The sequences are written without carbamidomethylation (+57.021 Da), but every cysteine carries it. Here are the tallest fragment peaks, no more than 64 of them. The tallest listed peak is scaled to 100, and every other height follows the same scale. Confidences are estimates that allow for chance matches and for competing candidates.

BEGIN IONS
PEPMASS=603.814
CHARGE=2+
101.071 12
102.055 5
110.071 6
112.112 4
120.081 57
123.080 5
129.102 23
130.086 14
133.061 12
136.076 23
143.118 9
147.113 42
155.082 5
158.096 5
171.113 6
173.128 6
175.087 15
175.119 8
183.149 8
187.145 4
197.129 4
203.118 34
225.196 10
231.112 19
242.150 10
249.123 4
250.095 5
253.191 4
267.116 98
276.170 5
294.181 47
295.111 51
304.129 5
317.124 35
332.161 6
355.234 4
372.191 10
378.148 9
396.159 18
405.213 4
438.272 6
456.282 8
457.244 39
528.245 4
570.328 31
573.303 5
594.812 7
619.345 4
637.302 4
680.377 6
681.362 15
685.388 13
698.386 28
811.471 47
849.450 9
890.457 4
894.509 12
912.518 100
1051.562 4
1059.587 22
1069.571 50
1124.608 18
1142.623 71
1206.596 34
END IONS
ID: M[Oxidation]FTLQLYFK
Chance of being right: 0.99
PTMs: oxidation on M1
Formula: C59H87N11O14S
Calculated monoisotopic mass: 1205.6155 Da
Explained intensity: 65%
Backbone bonds with an ion: 8 of 8
Annotated peaks:
147.113 → y1+
294.181 → y2+
457.244 → y3+
570.328 → y4+
698.386 → y5+
811.471 → y6+
912.518 → y7+
1059.587 → y8+
295.111 → b2+
396.159 → b3+
637.302 → b5+
129.102 → y1-H2O+
130.086 → y1-NH3+
276.170 → y2-H2O+
681.362 → y5-NH3+
894.509 → y7-H2O+
231.112 → b2-CH4SO+
332.161 → b3-CH4SO+
378.148 → b3-H2O+
573.303 → b5-CH4SO+
849.450 → b7-CH4SO+
267.116 → a2+
594.812 → precursor-H2O++
242.150 → LQ internal
249.123 → FT internal
355.234 → LQL internal
405.213 → QLY internal
456.282 → TLQL internal
101.071 → immonium Q
120.081 → immonium F
136.076 → immonium Y

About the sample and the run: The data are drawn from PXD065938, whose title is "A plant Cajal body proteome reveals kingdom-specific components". The sample under study is from Nicotiana benthamiana. Conditions of this sample: material: leaf nuclear fractions and isolated Cajal bodies; extract: fluorescence-activated sorted nuclei and particles, crosslink reversed; method: label-free, Orbitrap Exploris 480, top20 HCD; pooled peak list. The proteins were cleaved with trypsin. Where isotope peaks gave a fragment's charge, it was converted to its singly charged m/z.